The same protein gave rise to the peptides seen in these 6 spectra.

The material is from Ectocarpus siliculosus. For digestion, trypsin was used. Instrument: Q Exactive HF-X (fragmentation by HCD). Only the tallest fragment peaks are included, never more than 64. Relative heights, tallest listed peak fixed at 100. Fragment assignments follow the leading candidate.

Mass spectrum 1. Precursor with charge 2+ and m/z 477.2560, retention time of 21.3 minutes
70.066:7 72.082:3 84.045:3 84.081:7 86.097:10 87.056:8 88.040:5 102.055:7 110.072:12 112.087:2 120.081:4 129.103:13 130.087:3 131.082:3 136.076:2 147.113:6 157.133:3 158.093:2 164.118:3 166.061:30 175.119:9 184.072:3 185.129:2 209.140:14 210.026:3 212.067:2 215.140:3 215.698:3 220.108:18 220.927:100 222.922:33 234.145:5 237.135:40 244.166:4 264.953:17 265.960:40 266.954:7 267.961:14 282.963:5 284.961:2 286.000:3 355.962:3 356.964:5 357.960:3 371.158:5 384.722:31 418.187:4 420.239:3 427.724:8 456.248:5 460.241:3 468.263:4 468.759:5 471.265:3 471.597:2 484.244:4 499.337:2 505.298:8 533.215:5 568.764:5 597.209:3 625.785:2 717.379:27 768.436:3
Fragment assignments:
  147.113 y1 +K
  234.145 y2 +S
  505.298 y5 +TGI
  717.379 y7 +PD
  427.724 y8^2 +H
  237.135 b2 +VH
  129.103 y1-H2O
  130.087 y1-NH3
  209.140 a2
  371.158 PDTG internal
  484.244 PDTGI internal
  70.066 P immonium
  72.082 V immonium
  84.081 K-NH3 immonium
  86.097 L/I immonium
  88.040 D immonium
  110.072 H immonium
Interpretation: VHPDTGISK - 99%

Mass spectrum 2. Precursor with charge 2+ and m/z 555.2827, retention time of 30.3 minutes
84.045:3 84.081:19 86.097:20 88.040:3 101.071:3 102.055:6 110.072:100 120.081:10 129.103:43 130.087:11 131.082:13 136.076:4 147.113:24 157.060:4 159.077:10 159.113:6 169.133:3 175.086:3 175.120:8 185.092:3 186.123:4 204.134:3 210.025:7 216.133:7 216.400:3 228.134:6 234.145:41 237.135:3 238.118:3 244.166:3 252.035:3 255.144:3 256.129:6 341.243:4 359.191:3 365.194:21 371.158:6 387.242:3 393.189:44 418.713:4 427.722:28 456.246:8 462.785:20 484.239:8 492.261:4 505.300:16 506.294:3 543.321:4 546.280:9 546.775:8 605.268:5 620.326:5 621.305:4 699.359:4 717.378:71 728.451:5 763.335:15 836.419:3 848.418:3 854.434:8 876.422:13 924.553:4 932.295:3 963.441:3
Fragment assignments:
  147.113 y1 +K
  234.145 y2 +S
  505.300 y5 +TGI
  620.326 y6 +D
  717.378 y7 +P
  359.191 y7^2
  854.434 y8 +H
  427.722 y8^2
  157.060 b1 +(+27.99)-Q
  256.129 b2 +V
  393.189 b3 +H
  605.268 b5 +PD
  763.335 b7 +TG
  876.422 b8 +I
  963.441 b9 +S
  129.103 y1-H2O
  130.087 y1-NH3
  216.133 y2-H2O
  699.359 y7-H2O
  836.419 y8-H2O
  418.713 y8-H2O^2
  238.118 b2-H2O
  228.134 a2
  365.194 a3
  546.280 parent-H2O^2
  546.775 parent-NH3^2
  131.082 TG-CO internal
  159.077 TG internal
  237.135 VH internal
  371.158 PDTG internal
  484.239 PDTGI internal
  84.045 Q-NH3 immonium
  84.081 K-NH3 immonium
  86.097 L/I immonium
  88.040 D immonium
  101.071 Q immonium
  110.072 H immonium
Interpretation: (+27.99)-QVHPDTGISK - 90%

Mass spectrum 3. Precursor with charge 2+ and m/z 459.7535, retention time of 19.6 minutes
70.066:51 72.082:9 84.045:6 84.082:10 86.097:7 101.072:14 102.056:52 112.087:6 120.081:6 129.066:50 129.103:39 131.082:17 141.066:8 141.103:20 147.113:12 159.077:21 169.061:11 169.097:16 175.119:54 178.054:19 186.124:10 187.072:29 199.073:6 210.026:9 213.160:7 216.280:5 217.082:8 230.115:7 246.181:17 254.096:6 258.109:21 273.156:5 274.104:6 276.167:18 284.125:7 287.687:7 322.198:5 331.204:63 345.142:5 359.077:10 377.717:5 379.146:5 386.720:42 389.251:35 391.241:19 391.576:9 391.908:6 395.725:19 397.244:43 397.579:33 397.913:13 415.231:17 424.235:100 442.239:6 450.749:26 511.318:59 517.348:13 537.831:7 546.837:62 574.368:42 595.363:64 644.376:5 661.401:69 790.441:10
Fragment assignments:
  175.119 y1 +R
  276.167 y2 +T
  389.251 y3 +L
  517.348 y4 +K
  574.368 y5 +G
  287.687 y5^2
  661.401 y6 +S
  331.204 y6^2
  790.441 y7 +E
  395.725 y7^2
  424.235 y8^2 +G
  129.066 b2 +AG
  258.109 b3 +E
  345.142 b4 +S
  644.376 y6-NH3
  322.198 y6-H2O^2
  386.720 y7-H2O^2
  415.231 y8-H2O^2
  101.072 a2
  230.115 a3
  450.749 parent-H2O^2
  159.077 GE-CO internal
  169.061 GE-H2O internal
  186.124 GK internal
  187.072 GE internal
  199.073 ES-H2O internal
  217.082 ES internal
  273.156 SGK internal
  274.104 GES internal
  84.045 E-H2O immonium
  84.082 K-NH3 immonium
  86.097 L/I immonium
  102.056 E immonium
  112.087 R-NH3 immonium
Interpretation: AGESGKLTR - 99%

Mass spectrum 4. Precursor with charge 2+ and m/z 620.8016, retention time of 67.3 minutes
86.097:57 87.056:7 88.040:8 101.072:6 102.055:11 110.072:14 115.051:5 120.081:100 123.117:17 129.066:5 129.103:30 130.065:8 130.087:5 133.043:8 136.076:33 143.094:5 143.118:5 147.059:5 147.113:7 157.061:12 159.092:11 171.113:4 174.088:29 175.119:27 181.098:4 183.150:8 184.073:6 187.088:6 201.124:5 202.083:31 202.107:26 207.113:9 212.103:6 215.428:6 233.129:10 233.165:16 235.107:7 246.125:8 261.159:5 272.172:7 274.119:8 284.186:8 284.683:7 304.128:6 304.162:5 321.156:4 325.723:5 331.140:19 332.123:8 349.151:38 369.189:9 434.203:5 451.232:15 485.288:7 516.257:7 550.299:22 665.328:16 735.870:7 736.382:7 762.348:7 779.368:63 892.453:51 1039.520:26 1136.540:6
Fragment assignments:
  175.119 y1 +R
  304.162 y2 +E
  451.232 y3 +F
  550.299 y4 +V
  665.328 y5 +D
  779.368 y6 +N
  892.453 y7 +I
  1039.520 y8 +F
  202.083 b2 +NS
  349.151 b3 +F
  434.203 y3-NH3
  762.348 y6-NH3
  184.073 b2-H2O
  331.140 b3-H2O
  332.123 b3-NH3
  87.056 a1
  174.088 a2
  321.156 a3
  207.113 SF-CO internal
  233.165 FI-CO internal
  235.107 SF internal
  261.159 FI internal
  86.097 L/I immonium
  88.040 D immonium
  102.055 E immonium
  120.081 F immonium
Interpretation: NSFINDVFER - 99%

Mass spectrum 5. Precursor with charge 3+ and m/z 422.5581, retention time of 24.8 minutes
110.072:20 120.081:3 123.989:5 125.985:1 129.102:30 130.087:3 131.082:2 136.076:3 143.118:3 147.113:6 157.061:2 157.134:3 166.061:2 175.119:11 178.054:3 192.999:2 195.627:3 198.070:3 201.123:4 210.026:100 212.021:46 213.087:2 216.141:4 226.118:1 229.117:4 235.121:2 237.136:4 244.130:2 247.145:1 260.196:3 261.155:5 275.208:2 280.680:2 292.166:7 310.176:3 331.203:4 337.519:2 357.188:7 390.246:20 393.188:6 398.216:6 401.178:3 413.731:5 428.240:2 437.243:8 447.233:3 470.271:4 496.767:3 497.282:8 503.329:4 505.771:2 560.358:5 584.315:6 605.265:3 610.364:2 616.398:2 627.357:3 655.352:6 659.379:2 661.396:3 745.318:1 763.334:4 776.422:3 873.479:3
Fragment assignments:
  175.119 y1 +R
  390.246 y3 +SK
  195.627 y3^2
  503.329 y4 +I
  560.358 y5 +G
  280.680 y5^2
  661.396 y6 +T
  331.203 y6^2
  776.422 y7 +D
  873.479 y8 +P
  437.243 y8^2
  505.771 y9^2 +H
  337.519 y9^3
  157.061 b1 +(+27.99)-Q
  393.188 b3 +VH
  605.265 b5 +PD
  763.334 b7 +TG
  428.240 y8-H2O^2
  496.767 y9-H2O^2
  745.318 b7-H2O
  110.072 H immonium
Interpretation: (+27.99)-QVHPDTGISKR - 90%

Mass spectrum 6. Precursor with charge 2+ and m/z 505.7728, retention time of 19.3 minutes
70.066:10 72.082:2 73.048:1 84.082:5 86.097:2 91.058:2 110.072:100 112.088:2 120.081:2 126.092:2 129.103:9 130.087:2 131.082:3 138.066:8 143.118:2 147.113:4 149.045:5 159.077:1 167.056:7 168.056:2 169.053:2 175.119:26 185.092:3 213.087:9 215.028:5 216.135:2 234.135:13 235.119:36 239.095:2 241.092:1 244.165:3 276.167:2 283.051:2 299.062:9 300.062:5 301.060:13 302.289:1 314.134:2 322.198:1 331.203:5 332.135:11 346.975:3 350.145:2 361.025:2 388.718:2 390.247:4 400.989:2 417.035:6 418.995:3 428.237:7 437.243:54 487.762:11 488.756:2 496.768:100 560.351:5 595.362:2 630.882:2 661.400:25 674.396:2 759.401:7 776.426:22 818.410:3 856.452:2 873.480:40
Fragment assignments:
  175.119 y1 +R
  390.247 y3 +SK
  560.351 y5 +GI
  661.400 y6 +T
  331.203 y6^2
  776.426 y7 +D
  388.718 y7^2
  873.480 y8 +P
  437.243 y8^2
  235.119 b2 +HP
  350.145 b3 +D
  322.198 y6-H2O^2
  759.401 y7-NH3
  856.452 y8-NH3
  428.237 y8-H2O^2
  332.135 b3-H2O
  818.410 b8-H2O
  496.768 parent-H2O^2
  131.082 TG-CO internal
  159.077 TG internal
  185.092 PD-CO internal
  213.087 PD internal
  216.135 SK internal
  314.134 PDT internal
  70.066 P immonium
  84.082 K-NH3 immonium
  86.097 L/I immonium
  110.072 H immonium
  112.088 R-NH3 immonium
Interpretation: HPDTGISKR - 99%

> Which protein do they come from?
Histone H2B (Esi_0037_0094, D7FWI8).

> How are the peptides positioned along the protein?
QVHPDTGISK (39-48), QVHPDTGISKR (39-49), VHPDTGISK (40-48), HPDTGISKR (41-49), NSFINDVFER (55-64), AGESGKLTR (66-74).

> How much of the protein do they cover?
Coverage = 30/116 residues = 26%.